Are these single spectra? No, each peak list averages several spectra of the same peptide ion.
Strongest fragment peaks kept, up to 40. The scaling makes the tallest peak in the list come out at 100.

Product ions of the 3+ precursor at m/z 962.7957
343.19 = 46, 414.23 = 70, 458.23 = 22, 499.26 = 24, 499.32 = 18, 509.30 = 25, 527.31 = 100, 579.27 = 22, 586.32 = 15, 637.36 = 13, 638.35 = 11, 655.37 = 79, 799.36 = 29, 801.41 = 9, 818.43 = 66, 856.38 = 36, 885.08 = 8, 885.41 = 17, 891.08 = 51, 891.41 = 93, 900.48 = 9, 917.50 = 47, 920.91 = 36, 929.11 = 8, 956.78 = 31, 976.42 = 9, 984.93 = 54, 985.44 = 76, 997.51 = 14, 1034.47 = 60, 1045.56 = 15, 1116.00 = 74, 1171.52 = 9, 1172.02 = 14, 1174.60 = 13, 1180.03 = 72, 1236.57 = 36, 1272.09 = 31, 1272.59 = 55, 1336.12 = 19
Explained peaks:
y4+: 458.23
y5+: 586.32
y9+: 997.51
y9++: 499.26
y10++: 579.27
y14++: 799.36
y15++: 856.38
y16++: 920.91
y22++: 1272.59
y23+++: 891.41
y24+++: 929.11
b3+: 343.19
b4+: 414.23
b5+: 527.31
b6+: 655.37
b7+: 818.43
b8+: 917.50
y17-H2O++: 976.42
y20-H2O++: 1171.52
b5-H2O+: 509.30
b6-H2O+: 637.36
b6-NH3+: 638.35
b7-NH3+: 801.41
a5+: 499.32
precursor-H2O+++: 956.78
y20-H2O++ isotope: 1172.02
Match: TLQALQYVQ(deam)ENPDEVC(cam)PAGWKPGER
Chance of being right: 50%
Not ruled out: TLQALQYVQEN(deam)PDEVC(cam)PAGWKPGER (prob. 45%)
Same sequence; the site is what is uncertain.

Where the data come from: Origin (species): Zea mays. These are CID spectra.